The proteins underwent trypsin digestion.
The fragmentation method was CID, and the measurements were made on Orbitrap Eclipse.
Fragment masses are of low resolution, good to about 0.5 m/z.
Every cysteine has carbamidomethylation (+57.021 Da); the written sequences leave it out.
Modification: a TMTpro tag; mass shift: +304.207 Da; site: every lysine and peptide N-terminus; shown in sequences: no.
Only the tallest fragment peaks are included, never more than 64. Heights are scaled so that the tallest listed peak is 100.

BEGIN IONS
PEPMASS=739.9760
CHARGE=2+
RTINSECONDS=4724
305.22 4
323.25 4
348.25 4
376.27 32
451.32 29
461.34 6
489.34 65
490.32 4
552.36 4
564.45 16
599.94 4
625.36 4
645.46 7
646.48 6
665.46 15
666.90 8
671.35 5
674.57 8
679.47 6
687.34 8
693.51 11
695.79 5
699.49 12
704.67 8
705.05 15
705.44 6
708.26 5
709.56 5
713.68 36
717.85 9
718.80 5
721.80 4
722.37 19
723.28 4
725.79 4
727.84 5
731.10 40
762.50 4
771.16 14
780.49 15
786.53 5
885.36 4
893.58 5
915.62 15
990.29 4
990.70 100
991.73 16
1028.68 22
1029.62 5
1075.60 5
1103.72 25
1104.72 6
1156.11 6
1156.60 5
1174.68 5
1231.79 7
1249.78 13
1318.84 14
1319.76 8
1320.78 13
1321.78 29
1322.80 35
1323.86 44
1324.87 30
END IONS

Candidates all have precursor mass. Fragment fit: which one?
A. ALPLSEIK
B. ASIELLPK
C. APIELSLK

A. b and y ions with a match: 14 for A, 6 for B and 8 for C.

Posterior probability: 99%
Peak assignments: 348.25 is a1, 376.27 is b1, 451.32 is y1, 461.34 is a2, 489.34 is b2, 490.32 is b2 13C, 552.36 is y7 2+, 564.45 is y2, 693.51 is y3, 699.49 is b4, 731.10 is precursor-H2O 2+, 762.50 is y4-H2O, 780.49 is y4, 786.53 is b5, 893.58 is y5, 915.62 is b6, 990.70 is y6, 991.73 is y6 13C, 1028.68 is b7, 1029.62 is b7 13C, 1103.72 is y7, 1104.72 is y7 13C